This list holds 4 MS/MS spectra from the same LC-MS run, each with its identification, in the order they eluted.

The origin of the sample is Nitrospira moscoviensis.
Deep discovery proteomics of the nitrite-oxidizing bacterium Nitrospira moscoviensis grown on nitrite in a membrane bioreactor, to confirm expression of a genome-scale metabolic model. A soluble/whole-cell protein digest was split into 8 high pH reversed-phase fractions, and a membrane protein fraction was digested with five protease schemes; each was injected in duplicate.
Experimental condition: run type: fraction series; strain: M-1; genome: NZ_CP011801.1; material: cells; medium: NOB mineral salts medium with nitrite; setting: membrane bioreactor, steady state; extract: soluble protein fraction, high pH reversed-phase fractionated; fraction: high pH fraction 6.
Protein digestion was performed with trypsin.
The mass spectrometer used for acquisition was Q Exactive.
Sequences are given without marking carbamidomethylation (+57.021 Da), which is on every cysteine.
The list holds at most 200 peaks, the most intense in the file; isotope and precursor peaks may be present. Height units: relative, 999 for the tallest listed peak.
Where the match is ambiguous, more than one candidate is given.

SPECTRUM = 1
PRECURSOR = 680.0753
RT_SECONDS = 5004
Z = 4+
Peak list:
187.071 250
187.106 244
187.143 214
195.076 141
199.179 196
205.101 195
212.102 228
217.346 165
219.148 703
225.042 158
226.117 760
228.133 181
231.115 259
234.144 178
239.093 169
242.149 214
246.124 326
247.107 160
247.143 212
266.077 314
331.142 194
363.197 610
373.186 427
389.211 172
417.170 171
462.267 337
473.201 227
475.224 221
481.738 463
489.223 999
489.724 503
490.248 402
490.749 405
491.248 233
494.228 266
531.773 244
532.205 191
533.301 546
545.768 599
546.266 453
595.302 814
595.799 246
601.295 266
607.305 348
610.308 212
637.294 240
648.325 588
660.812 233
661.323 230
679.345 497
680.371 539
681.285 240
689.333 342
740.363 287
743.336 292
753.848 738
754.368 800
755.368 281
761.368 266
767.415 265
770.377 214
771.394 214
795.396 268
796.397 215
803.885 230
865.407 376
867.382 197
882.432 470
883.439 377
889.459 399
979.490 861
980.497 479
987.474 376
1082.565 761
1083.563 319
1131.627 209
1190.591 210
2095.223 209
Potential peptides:
1. GQGGKDAPEHLVMGEVMPQFLDTMK picked at isotope +2, probability 90%
Explained peaks:
373.186: internal PQF
481.738: y8-NH3^2
489.223: b10^2
489.724: b10^2 iso1
490.248: y8^2
490.749: y8^2 iso1
491.248: y8^2 iso2
494.228: y4
545.768: b11^2
546.266: b11^2 iso1
595.302: b12^2
595.799: b12^2 iso1
601.295: internal PQFLD
607.305: y5
660.812: b13^2
661.323: y11-NH3^2
689.333: b14^2
753.848: b15^2
754.368: y6
755.368: y6 iso1
865.407: y7-NH3
882.432: y7
883.439: y7 iso1
979.490: y8
980.497: y8 iso1

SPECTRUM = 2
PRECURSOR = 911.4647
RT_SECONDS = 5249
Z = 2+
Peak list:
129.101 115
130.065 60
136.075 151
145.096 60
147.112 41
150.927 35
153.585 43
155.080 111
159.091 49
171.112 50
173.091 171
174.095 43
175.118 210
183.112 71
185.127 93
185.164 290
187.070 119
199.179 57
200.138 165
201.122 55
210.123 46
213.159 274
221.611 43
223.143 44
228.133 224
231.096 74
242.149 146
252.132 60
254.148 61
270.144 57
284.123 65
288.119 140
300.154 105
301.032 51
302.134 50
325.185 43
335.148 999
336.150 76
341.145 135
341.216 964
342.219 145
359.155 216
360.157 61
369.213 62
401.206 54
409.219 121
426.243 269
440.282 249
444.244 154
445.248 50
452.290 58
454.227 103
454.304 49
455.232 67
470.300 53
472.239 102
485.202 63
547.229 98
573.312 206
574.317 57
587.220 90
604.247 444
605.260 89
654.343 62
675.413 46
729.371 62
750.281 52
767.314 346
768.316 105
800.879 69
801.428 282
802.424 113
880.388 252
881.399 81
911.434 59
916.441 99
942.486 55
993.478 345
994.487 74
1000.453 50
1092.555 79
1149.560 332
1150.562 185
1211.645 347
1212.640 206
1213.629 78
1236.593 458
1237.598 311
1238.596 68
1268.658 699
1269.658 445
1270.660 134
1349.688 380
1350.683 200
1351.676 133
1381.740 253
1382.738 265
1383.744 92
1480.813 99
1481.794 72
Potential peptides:
1. ATEGILSGVLLYGPDCR picked at isotope +1, probability 99%
Explained peaks:
136.075: imm(Y)
145.096: a2
155.080: b2-H2O
171.112: internal GI
173.091: b2
174.095: b2 iso1
175.118: y1
183.112: internal LS-H2O
185.164: internal VL-CO
187.070: internal EG
201.122: internal LS
213.159: internal VL
231.096: internal TE
284.123: b3-H2O
288.119: internal TEG
300.154: internal EGI
302.134: b3
335.148: y2
336.150: y2 iso1
341.145: b4-H2O
359.155: b4
360.157: b4 iso1
444.244: a5
445.248: a5 iso1
454.227: b5-H2O
455.232: b5-H2O iso1
472.239: b5
547.229: y4
587.220: y5-NH3
604.247: y5
654.343: b7-H2O
729.371: b8
750.281: y6-NH3
767.314: y6
768.316: y6 iso1
880.388: y7
881.399: y7 iso1
993.478: y8
994.487: y8 iso1
1092.555: y9
1149.560: y10
1150.562: y10 iso1
1236.593: y11
1237.598: y11 iso1
1238.596: y11 iso2
1349.688: y12
1350.683: y12 iso1
1351.676: y12 iso2

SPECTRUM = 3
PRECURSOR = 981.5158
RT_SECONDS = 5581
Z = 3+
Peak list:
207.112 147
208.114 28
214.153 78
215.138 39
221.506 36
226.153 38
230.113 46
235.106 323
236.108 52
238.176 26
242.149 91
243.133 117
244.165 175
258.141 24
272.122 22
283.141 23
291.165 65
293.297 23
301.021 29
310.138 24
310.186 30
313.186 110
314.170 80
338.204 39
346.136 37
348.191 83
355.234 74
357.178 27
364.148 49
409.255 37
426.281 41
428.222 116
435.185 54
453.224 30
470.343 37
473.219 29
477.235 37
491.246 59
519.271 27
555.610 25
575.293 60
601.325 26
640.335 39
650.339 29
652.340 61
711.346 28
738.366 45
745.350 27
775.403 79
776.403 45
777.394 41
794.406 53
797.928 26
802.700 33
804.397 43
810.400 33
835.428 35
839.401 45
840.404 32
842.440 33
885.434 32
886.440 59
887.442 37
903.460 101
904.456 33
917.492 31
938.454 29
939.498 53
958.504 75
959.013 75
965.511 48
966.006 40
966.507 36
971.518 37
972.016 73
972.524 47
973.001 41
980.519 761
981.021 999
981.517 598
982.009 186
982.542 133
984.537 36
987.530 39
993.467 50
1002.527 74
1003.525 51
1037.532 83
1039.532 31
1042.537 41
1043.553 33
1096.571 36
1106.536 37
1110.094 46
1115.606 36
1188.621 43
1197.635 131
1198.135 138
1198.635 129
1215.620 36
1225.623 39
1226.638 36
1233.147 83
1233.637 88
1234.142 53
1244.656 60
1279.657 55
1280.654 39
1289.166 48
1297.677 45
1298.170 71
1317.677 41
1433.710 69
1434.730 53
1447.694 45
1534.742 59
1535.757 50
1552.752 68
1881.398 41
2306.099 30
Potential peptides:
1. YAIEAPVSRPDGTVQLELVQSLFHSGK picked at isotope +1, probability 99%
Explained peaks:
207.112: a2
208.114: a2 iso1
235.106: b2
236.108: b2 iso1
258.141: internal GTV
291.165: y3
314.170: internal AIE
348.191: b3
428.222: y4
477.235: b4
575.293: y5
652.340: internal PVSRPD
775.403: y7
776.403: y7 iso1
886.440: y8-NH3
887.442: y8-NH3 iso1
903.460: y8
904.456: y8 iso1
984.537: y9-H2O
987.530: b9
1002.527: y9
1003.525: y9 iso1
1115.606: y10
1188.621: y22-H2O^2
1197.635: y22^2
1198.135: y22^2 iso1
1198.635: y22^2 iso2
1233.147: y23^2
1244.656: y11
1289.166: y24-NH3^2
1297.677: y24^2
1298.170: y24^2 iso1
1317.677: b24-NH3^2

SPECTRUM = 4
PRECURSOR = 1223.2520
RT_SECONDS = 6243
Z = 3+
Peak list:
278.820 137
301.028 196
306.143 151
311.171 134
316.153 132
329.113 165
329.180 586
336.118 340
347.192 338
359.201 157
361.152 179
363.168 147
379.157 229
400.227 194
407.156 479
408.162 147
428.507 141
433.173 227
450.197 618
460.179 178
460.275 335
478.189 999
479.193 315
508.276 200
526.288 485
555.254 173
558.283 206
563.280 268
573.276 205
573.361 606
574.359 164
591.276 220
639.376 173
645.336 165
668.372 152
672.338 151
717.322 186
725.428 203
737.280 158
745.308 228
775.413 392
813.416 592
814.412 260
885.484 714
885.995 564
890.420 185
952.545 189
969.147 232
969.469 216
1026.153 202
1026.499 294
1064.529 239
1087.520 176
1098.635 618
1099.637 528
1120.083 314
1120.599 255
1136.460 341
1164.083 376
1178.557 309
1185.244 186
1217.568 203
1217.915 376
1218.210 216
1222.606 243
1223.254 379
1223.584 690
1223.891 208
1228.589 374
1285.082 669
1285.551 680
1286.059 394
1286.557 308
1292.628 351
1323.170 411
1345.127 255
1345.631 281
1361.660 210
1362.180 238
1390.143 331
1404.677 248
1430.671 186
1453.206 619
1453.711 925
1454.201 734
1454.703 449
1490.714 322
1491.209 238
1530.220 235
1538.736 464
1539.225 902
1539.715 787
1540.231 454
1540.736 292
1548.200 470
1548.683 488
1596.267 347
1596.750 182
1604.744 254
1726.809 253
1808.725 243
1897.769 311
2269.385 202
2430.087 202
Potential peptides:
1. N(+0.98)GYAAIGNPSHEESPAGEDTRDWLPLLSDLLEAK picked at isotope +1, probability 90%
Explained peaks:
306.143: internal YAA
329.180: y3-H2O
336.118: b3
347.192: y3
363.168: internal GYAA
379.157: a4
407.156: b4
408.162: b4 iso1
450.197: a5
460.179: b5-H2O
460.275: y4
478.189: b5
479.193: b5 iso1
526.288: internal PLLSD
563.280: a6
573.276: b6-H2O
573.361: y5
591.276: b6
745.308: b8-NH3
775.413: y7
885.484: y15^2
1098.635: y10
1099.637: y10 iso1
1120.083: y20^2
1285.082: b24^2
1292.628: y23^2
1390.143: b26^2
1404.677: y25^2
1453.206: y26^2
1453.711: y26^2 iso1
1454.201: y26^2 iso2
1454.703: y26^2 iso3
1530.220: y28-NH3^2
1538.736: y28^2
1539.225: y28^2 iso1
1539.715: y28^2 iso2
1897.769: b19